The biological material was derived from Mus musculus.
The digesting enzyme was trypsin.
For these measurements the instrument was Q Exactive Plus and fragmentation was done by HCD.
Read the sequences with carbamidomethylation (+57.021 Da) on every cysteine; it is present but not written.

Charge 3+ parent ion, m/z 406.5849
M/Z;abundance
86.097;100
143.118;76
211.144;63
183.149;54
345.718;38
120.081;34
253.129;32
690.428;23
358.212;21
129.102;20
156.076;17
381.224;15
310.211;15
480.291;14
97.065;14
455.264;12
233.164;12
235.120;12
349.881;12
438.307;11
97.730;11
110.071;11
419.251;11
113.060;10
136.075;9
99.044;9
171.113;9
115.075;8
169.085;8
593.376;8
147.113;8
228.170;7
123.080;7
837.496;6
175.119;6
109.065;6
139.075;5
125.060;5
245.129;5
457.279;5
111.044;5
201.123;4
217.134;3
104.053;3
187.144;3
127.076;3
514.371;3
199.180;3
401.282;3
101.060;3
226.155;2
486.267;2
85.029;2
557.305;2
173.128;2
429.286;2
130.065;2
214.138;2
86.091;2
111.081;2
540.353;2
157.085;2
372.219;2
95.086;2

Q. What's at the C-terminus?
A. H = histidine.

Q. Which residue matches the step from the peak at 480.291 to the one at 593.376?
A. Subtraction gives 113.085, which matches the residue mass of leucine or isoleucine (L/I) (113.084).

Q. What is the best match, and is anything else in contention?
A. GLPLFPLVKPH (very strong)

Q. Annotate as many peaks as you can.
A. 86.10 is Imm-L/I, 110.07 is Imm-H, 120.08 is Imm-F, 143.12 is a2, 156.08 is y1, 171.11 is b2, 183.15 is internal LP-CO, 211.14 is internal LP, 217.13 is internal FP-CO, 226.16 is internal KP, 228.17 is internal VK, 235.12 is y2-H2O, 245.13 is internal FP, 253.13 is y2, 310.21 is internal PLV, 345.72 is y6++, 349.88 is y9+++, 358.21 is internal PLF, 381.22 is y3, 419.25 is y7++, 438.31 is internal PLVK, 455.26 is internal PLFP, 457.28 is internal FPLV, 480.29 is y4, 593.38 is y5, 690.43 is y6, 837.50 is y7